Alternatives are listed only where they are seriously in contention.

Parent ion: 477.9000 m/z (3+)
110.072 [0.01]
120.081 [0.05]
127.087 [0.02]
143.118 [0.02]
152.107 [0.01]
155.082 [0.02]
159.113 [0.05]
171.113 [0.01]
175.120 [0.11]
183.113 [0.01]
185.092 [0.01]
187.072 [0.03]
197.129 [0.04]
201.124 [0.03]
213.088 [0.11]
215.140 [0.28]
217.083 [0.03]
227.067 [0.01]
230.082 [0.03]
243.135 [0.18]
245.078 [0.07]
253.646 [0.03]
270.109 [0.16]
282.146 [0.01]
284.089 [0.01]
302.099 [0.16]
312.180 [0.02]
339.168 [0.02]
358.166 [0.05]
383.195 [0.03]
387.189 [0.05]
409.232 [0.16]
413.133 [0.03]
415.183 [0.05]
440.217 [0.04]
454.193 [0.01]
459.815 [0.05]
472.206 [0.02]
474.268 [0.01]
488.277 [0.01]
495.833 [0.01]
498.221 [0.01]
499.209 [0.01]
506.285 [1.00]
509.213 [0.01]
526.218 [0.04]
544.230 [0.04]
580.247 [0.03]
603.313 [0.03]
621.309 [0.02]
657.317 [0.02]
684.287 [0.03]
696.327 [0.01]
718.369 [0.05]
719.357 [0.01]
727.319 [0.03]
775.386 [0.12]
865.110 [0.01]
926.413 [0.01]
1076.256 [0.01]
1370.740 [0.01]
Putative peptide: LEDEGLGPDPPHR, probability 99%
Chemical formula: C61H94N18O22
Share of listed intensity explained: 81%
Backbone bonds with an ion: 10 of 12
Protein's organism: Homo sapiens
Measured neutral mass: 1430.678 Da
Residues whose order the peaks leave open: L1-E2, E4-G5
Peak labels: immonium H 110.072 | int GP-28 127.087 | int GL-28 143.118 | int GP 155.082 | int GL 171.113 | y1 175.120 | int PD-28 185.092 | int EG 187.072 | int PD 213.088 | a2 215.140 | int ED-28 217.083 | int ED-18 227.067 | b2 243.135 | int ED 245.078 | y4^2 253.646 | int GPD 270.109 | int DEG-18 284.089 | int DEG 302.099 | y2 312.180 | b3 358.166 | int LGPD 383.195 | y3 409.232 | int DEGL 415.183 | y4-18 488.277 | y4 506.285 | b5-18 526.218 | b5 544.230 | y5 621.309 | b6 657.317 | b7-18 696.327 | y6 718.369 | y7 775.386 | b9 926.413

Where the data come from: The sample was taken from Homo sapiens. Fragmentation technique: HCD.